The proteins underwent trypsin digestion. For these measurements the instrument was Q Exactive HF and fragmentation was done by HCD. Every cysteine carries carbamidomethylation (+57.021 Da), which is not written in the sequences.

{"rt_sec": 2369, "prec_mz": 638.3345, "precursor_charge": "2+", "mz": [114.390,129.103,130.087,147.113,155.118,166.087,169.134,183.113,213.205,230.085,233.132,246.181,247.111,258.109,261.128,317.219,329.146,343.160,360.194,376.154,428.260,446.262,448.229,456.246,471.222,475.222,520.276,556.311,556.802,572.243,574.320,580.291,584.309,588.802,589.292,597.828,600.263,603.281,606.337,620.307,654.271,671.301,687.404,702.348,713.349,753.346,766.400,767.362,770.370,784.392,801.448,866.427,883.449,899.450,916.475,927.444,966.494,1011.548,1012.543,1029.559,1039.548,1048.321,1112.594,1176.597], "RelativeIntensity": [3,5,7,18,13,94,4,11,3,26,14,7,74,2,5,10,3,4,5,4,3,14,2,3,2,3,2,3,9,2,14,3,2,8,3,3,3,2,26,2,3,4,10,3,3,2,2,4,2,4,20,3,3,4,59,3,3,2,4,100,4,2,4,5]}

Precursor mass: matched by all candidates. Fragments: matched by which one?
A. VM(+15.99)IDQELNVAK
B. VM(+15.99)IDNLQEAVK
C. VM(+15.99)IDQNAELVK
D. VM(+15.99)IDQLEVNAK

B (VM(+15.99)IDNLQEAVK). Matching the b and y ions to the spectrum gives 11 for A, 15 for B, 11 for C and 10 for D.

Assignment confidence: 99%
Explained peaks: y1 147.113; y2 246.181; y3 317.219; y4 446.262; y5 574.320; y6 687.404; y7 801.448; y8 916.475; y9 1029.559; y10 1176.597; y10++ 588.802; b2 247.111; b3 360.194; b4 475.222; b6 702.348; y1-H2O 129.103; y1-NH3 130.087; y5-H2O 556.311; y8-NH3 899.450; y9-H2O 1011.548; y10-CH4SO 1112.594; y10-CH4SO++ 556.802; y10-NH3++ 580.291; b2-CH4SO 183.113; b5-NH3 572.243; b9-CH4SO 966.494; parent-CH4SO++ 606.337; int(M(+15.99)I-CO) 233.132; int(QE) 258.109; int(M(+15.99)I) 261.128; int(QEA) 329.146; int(IDN) 343.160; int(M(+15.99)ID) 376.154; int(IDNL) 456.246; int(DNLQ) 471.222